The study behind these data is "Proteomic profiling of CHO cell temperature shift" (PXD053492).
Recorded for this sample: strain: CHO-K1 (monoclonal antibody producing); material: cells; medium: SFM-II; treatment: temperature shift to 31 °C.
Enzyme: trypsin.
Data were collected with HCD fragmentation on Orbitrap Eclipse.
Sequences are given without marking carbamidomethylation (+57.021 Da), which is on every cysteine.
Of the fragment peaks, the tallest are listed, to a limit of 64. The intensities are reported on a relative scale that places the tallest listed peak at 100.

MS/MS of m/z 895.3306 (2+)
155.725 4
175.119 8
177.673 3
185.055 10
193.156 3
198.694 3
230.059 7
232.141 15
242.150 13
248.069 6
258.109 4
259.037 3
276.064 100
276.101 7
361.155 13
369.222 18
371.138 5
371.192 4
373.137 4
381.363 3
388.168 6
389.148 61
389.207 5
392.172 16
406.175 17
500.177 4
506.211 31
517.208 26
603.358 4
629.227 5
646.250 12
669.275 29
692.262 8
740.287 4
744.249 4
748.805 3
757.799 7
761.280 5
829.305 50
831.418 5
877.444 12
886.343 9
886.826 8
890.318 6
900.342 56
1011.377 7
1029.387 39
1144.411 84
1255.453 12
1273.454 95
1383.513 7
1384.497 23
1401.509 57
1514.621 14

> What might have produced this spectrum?
1. CDLQEDEACYNCGR [secure, 99%]

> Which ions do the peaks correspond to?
{"175.119": "y1", "232.141": "y2", "242.150": "LQ internal", "248.069": "a2", "258.109": "QE internal", "276.064": "b2", "361.155": "a3", "371.138": "b3-H2O", "371.192": "LQE internal", "373.137": "QED internal", "389.148": "b3", "392.172": "y3", "500.177": "b4-NH3", "506.211": "y4", "517.208": "b4", "629.227": "b5-NH3", "646.250": "b5", "669.275": "y5", "692.262": "y11-H2O++", "744.249": "b6-NH3", "748.805": "y12-H2O++", "757.799": "y12++", "761.280": "b6", "829.305": "y6", "886.826": "p-NH3++", "890.318": "b7", "900.342": "y7", "1011.377": "y8-H2O", "1029.387": "y8", "1144.411": "y9", "1255.453": "y10-H2O", "1273.454": "y10", "1383.513": "y11-H2O", "1384.497": "y11-NH3", "1401.509": "y11"}

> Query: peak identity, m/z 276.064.
The peak at m/z 276.064 is b2: the first 2 residues (CD), charge 1+.

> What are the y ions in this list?
y1, y2, y3, y4, y5, y6, y7, y8, y9, y10, y11 and y12.